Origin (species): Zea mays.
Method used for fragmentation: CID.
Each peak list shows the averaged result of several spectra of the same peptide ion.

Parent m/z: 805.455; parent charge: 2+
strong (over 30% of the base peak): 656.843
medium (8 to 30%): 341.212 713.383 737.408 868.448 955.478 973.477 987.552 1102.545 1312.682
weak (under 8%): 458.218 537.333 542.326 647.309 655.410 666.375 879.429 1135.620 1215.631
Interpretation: LAIPLFSMAEPVPPK
How sure: 0.99
Alternative assignments: none in contention
Elemental formula: C77H124N16O19S | Intensity explained: 83% | Bond coverage: 10 of 14
Peak identities:
656.84,y12²⁺
1312.68,y12
341.21,y3
955.48,y9
1102.55,y10
713.38,y13²⁺
737.41,y7
868.45,y8
537.33,y5
666.38,y6
1215.63,y11
655.41,b6
647.31,int(PLFSMA)